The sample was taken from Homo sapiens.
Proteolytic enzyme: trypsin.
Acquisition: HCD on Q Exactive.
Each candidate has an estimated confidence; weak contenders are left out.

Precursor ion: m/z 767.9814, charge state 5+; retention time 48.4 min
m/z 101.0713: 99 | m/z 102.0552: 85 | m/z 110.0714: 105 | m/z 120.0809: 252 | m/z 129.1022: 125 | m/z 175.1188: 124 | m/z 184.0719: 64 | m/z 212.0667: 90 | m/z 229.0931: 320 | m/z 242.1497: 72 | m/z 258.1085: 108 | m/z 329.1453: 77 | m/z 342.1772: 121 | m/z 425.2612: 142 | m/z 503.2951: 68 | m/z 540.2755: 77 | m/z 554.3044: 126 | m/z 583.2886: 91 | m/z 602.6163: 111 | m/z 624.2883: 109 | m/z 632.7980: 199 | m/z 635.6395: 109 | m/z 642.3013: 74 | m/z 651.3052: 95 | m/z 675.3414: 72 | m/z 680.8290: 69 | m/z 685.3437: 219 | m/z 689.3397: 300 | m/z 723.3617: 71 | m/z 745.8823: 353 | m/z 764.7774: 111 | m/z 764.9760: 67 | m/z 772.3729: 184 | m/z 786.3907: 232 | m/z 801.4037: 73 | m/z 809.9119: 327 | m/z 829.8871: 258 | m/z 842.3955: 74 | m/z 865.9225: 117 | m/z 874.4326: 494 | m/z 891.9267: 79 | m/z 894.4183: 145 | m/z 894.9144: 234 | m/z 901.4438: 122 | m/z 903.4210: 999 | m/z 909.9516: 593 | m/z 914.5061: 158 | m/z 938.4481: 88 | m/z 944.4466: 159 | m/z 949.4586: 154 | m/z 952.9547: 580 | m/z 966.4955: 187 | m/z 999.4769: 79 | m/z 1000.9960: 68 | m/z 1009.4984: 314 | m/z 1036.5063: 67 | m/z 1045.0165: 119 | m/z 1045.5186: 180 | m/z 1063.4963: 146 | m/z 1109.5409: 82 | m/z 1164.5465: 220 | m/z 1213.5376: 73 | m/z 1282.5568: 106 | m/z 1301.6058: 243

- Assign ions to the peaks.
    175.1188 y1 +R
  425.2612 y3 +HI
  554.3044 y4 +E
  685.3437 y5 +M
  786.3907 y6 +T
  949.4586 y7 +Y
  1063.4963 y8 +N
  1164.5465 y9 +T
  1301.6058 y10 +H
  651.3052 y10++
  772.3729 y12++ +NK
  829.8871 y13++ +D
  903.4210 y14++ +F
  602.6163 y14+++
  952.9547 y15++ +V
  635.6395 y15+++
  1009.4984 y16++ +L
  1045.0165 y17++ +A
  1109.5409 y18++ +E
  229.0931 b2 +NN
  342.1772 b3 +I
  999.4769 b9
  632.7980 b11++ +HQ
  689.3397 b12++ +L
  745.8823 b13++ +I
  809.9119 b14++ +Q
  540.2755 b14+++
  874.4326 b15++ +E
  583.2886 b15+++
  909.9516 b16++ +A
  966.4955 b17++ +L
  642.3013 y10-H2O++
  894.4183 y14-H2O++
  894.9144 y14-NH3++
  944.4466 y15-NH3++
  1036.5063 y17-NH3++
  212.0667 b2-NH3
  624.2883 b11-NH3++
  680.8290 b12-NH3++
  801.4037 b14-NH3++
  865.9225 b15-NH3++
  901.4438 b16-NH3++
  242.1497 int QL
  258.1085 int QE
  329.1453 int QEA
  101.0713 Imm-Q
  102.0552 Imm-E
  110.0714 Imm-H
  120.0809 Imm-F
  1045.5186 y17++ isotope

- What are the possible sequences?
  NNIDKLEGDHQLIQEALVFDNKHTNYTMEHIR, high

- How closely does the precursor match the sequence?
  Compared with the calculated m/z (767.9822), the error amounts to -1.1 ppm.

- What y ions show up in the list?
  y1, y3, y4, y5, y6, y7, y8, y9, y10, y12, y13, y14, y15, y16, y17 and y18.

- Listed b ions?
  b2, b3, b9, b11, b12, b13, b14, b15, b16 and b17.

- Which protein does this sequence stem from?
  Alpha-actinin-2 (ACTN2, P35609), residues 690 to 721.